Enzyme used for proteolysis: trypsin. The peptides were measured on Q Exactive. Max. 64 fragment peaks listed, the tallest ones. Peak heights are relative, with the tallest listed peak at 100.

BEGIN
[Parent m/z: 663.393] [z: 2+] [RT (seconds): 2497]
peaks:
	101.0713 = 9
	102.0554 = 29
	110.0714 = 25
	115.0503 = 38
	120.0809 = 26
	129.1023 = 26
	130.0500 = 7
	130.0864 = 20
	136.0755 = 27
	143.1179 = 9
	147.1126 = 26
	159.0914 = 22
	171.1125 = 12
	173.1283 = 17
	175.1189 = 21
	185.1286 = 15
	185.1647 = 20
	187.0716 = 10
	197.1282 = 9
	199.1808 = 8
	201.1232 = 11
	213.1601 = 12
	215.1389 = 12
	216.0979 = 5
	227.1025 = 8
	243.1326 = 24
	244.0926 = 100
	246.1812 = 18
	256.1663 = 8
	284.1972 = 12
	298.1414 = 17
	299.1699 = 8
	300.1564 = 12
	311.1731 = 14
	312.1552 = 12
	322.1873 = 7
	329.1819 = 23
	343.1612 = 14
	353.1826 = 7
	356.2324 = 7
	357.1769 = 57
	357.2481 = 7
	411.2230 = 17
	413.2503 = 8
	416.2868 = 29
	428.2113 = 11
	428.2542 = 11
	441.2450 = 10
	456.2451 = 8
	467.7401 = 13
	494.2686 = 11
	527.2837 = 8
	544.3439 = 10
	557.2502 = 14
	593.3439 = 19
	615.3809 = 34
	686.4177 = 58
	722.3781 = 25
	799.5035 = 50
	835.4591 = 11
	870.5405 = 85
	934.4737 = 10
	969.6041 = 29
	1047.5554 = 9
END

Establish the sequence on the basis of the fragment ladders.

Given a precursor m/z of 663.393 and a charge of 2+, the neutral mass equals 1324.771 Da.

y ladder (C-terminus first), start = water + proton (19.018):
y1 147.1126: +128.0948 = K
y2 246.1812: +99.0686 = V
y4 416.2868: +170.1056 = a gap that fits A + V, or G + L/I (order open)
y5 544.3439: +128.0571 = Q
y6 615.3809: +71.0370 = A
y7 686.4177: +71.0368 = A
y8 799.5035: +113.0858 = L/I
y9 870.5405: +71.0370 = A
y10 969.6041: +99.0636 = V
Gap from the last y ion to MH+: 356.17 = a stretch of undetermined residues

Series: b; read from: N-terminus; start: a proton (1.007):
b(n) 115.0503: +114.0430 = tentatively N, or G + G
b(n) 244.0926: +129.0423 = E
b(n) 357.1769: +113.0843 = L/I
b(n) 456.2451: +99.0682 = V
b(n) 527.2837: +71.0386 = A

Sequence with mass gaps: [gap 114.0430]ELVALAAQ[gap 170.1056]VK. I and L are not distinguished.

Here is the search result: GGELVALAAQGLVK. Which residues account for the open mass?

Gap 114.0430 -> GG (114.043)
Gap 170.1056 -> GL (170.106)
Peptide mass: 1324.771 Da (calculated).

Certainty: almost certain
Annotation: 147.1126 (y1), 246.1812 (y2), 416.2868 (y4), 544.3439 (y5), 615.3809 (y6), 686.4177 (y7), 799.5035 (y8), 870.5405 (y9), 969.6041 (y10), 115.0503 (b2), 244.0926 (b3), 357.1769 (b4), 456.2451 (b5), 527.2837 (b6), 129.1023 (y1-H2O), 130.0864 (y1-NH3), 216.0979 (a3), 329.1819 (a4), 143.1179 (int. VA-CO), 171.1125 (int. VA), 185.1286 (int. AL), 185.1647 (int. LV-CO), 187.0716 (int. GE), 213.1601 (int. LV), 215.1389 (int. EL-CO), 243.1326 (int. EL), 256.1663 (int. ALA), 284.1972 (int. LVA), 299.1699 (int. QGL), 300.1564 (int. GEL), 101.0713 (Imm-Q), 102.0554 (Imm-E)